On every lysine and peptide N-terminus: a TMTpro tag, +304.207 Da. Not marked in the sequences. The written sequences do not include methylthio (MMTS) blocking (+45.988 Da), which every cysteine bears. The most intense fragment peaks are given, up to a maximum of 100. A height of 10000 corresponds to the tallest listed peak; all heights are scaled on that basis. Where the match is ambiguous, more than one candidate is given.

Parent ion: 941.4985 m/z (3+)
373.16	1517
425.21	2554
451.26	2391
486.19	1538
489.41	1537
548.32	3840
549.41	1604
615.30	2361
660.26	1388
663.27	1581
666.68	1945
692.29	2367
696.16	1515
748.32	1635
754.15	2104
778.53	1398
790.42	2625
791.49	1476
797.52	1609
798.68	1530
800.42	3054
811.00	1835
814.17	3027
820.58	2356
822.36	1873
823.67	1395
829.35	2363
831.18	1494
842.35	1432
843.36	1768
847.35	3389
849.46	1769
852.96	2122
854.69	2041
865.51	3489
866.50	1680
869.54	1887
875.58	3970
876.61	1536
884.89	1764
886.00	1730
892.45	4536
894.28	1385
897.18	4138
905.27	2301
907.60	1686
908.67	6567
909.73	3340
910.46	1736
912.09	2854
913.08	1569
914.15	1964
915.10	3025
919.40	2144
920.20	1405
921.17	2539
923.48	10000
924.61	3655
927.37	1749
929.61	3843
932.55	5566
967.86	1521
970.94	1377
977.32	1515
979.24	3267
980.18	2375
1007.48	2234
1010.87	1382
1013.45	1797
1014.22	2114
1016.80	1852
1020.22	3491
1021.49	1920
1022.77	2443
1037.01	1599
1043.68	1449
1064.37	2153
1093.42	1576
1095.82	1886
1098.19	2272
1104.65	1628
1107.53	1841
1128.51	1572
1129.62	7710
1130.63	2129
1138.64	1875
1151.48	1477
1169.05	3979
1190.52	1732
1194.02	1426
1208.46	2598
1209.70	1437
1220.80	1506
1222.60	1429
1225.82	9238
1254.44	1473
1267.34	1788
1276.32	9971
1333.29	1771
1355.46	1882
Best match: ALLSTPNGAPEGTTTEISYEITPR
Probability: 90%
Mods: only the fixed ones
Formula: C117[13C]7H201N29[15N]2O43
Error: +2.4 ppm
Matched intensity: 30%
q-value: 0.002
From protein: Bromodomain adjacent to zinc finger domain protein 2A (BAZ2A, Q9UIF9)
Taxon: Homo sapiens
Precursor neutral mass: 2821.474 Da
Residues whose order the peaks leave open: A1-L2, L3-T5, P6-A9, P10-T14, P23-R24
Fragment matches:
| m/z | ion |
|---|---|
| 373.16 | y3 |
| 486.19 | y4 |
| 615.30 | y5 |
| 778.53 | y6 |
| 865.51 | y7 |
| 1107.53 | y9 |
| 1208.46 | y10 |
| 847.35 | y15++ |
| 489.41 | b2 |
| 790.42 | b5 |
| 1129.62 | b9 |
| 923.48 | b16++ |
| 1104.65 | b19++ |
| 1169.05 | b20++ |
| 1225.82 | b21++ |
| 1276.32 | b22++ |
| 1190.52 | y10-H2O |
| 869.54 | b6-H2O |
| 791.49 | b5 M+1 |
| 866.50 | y7 M+1 |
| 1130.63 | b9 M+1 |

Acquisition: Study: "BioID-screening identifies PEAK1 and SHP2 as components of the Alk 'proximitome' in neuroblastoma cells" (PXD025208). organism=Homo sapiens. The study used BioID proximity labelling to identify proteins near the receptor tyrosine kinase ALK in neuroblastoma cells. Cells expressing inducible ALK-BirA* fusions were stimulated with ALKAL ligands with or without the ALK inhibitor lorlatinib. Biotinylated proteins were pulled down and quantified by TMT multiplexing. Experimental condition: strain: neuroblastoma cell line expressing inducible ALK-BirA*; material: cells; extract: streptavidin pull-down of biotinylated proteins. Peptides were produced with trypsin as the protease. Note that the data were acquired on Orbitrap Fusion Lumos with CID fragmentation. Fragments were measured at unit resolution, so match them within 0.5 m/z.